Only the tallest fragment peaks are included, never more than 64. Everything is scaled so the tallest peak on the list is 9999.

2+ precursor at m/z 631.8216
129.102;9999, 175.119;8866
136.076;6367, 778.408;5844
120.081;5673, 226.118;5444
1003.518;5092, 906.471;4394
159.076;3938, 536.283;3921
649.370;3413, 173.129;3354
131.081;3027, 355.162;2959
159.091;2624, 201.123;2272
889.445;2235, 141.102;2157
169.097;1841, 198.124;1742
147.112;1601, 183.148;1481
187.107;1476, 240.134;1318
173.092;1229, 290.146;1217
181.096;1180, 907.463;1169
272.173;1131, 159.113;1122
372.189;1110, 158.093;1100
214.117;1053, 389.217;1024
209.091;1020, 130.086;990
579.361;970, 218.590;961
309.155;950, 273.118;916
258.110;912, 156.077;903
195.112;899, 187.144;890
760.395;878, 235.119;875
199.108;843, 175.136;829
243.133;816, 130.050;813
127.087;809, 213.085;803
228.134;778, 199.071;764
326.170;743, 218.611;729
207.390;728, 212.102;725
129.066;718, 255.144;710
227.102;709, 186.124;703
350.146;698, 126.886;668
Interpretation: SATPQEIFVDR
Chance of being right: 0.99
Calculated monoisotopic mass: 1261.6303 Da; Precursor error: -1.3 ppm; Intensity explained: 53%; Bond coverage: 9 of 10; Measured neutral mass: 1261.629 Da; Order taken from the database: S1-A2
Peak annotations:
* 120.081 = immonium F
* 131.081 = a2
* 158.093 = y1-NH3
* 159.076 = b2
* 173.092 = internal AT
* 175.119 = y1
* 181.096 = internal TP-H2O
* 198.124 = internal PQ-CO
* 199.108 = internal TP
* 226.118 = internal PQ
* 243.133 = internal EI
* 258.110 = internal QE
* 273.118 = y2-NH3
* 290.146 = y2
* 355.162 = internal PQE
* 372.189 = y3-NH3
* 389.217 = y3
* 536.283 = y4
* 649.370 = y5
* 760.395 = y6-H2O
* 778.408 = y6
* 889.445 = y7-NH3
* 906.471 = y7
* 1003.518 = y8

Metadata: Sample conditions: material: conidial surface peptides (trypsin shaving); medium: potato dextrose agar. Enzymatic digestion was performed using trypsin. Measured on Q Exactive HF.